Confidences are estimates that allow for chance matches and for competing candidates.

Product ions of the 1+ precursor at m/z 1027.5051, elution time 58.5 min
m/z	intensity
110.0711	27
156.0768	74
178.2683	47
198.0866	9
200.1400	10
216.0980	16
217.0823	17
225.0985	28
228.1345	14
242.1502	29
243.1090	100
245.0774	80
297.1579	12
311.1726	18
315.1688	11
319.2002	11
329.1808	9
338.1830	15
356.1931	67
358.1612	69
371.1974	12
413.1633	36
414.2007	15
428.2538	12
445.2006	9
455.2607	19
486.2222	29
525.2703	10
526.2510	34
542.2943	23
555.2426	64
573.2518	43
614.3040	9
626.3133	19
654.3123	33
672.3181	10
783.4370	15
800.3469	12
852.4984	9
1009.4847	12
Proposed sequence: DELQSVISH - 0.99
Modified residues: none
Error: -0.4 ppm
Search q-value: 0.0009
Source protein: Sorting nexin-4 (SNX4, O95219)
Position in protein: 228-236
Protein's organism: Homo sapiens
Neutral mass: 1026.498 Da
Labelled peaks: y1 +H (156.0768), y2 +S (243.1090), y3 +I (356.1931), y4 +V (455.2607), y5 +S (542.2943), y7 +LQ (783.4370), b2 +DE (245.0774), b3 +L (358.1612), b4 +Q (486.2222), b5 +S (573.2518), b6 +V (672.3181), y2-H2O (225.0985), y3-H2O (338.1830), b5-H2O (555.2426), b6-H2O (654.3123), a2 (217.0823), int. QS-H2O (198.0866), int. QS (216.0980), int. LQ (242.1502), int. QSV-H2O (297.1579), int. LQS-H2O (311.1726), int. QSV (315.1688), int. LQS (329.1808), int. LQSV (428.2538), imm H (110.0711)

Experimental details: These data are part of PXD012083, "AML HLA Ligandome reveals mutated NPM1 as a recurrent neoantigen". Sample source (organism): Homo sapiens. The sample: clinical group: acute myeloid leukemia; extract: HLA-bound peptides (immunoprecipitation). No protease was used to prepare these peptides. The data were collected using HCD fragmentation.